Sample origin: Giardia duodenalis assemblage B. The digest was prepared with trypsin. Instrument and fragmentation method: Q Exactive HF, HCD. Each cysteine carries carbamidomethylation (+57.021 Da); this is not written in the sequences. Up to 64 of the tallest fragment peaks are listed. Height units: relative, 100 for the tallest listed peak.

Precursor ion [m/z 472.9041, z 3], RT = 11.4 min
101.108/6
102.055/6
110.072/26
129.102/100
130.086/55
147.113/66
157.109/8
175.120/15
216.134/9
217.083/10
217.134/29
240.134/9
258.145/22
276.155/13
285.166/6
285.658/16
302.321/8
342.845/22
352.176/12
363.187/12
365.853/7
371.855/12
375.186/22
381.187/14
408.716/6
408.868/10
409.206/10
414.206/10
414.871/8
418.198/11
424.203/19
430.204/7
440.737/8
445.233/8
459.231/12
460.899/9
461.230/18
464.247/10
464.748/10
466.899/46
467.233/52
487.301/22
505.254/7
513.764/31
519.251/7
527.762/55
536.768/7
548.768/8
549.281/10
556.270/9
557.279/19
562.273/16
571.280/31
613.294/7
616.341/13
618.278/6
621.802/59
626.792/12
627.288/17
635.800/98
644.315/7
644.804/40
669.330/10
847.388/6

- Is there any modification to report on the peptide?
  None to report.

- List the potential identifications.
  RQERPYSHSEK
Conf.: 0.99

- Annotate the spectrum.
  y1 +K = 147.113, y2 +E = 276.155, y3 +S = 363.187, y7 = 847.388, y7^2+ = 424.203, b2 +RQ = 285.166, b3 +E = 414.206, b4^2+ +R = 285.658, b7^2+ +PYS = 459.231, b8^2+ +H = 527.762, b9^2+ +S = 571.280, b10^2+ +E = 635.800, y1-H2O = 129.102, y1-NH3 = 130.086, y2-H2O = 258.145, y10-H2O^2+ = 621.802, b8-NH3^2+ = 519.251, b9-H2O^2+ = 562.273, b10-H2O^2+ = 626.792, b10-NH3^2+ = 627.288, precursor-H2O^3+ = 466.899, precursor-NH3^3+ = 467.233, internal-SE = 217.083, Imm-K = 101.108, Imm-E = 102.055, Imm-H = 110.072

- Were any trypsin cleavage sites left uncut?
  Yes: after R1 (1 in all).

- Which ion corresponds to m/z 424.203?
  The peak at m/z 424.203 is assigned to y7^2+, which represents the last 7 residues (PYSHSEK), charge 2+.

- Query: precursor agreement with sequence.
  The error is -0.1 ppm, given a calculated m/z of 472.9041.

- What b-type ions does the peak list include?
  b2, b3, b4, b7, b8, b9 and b10.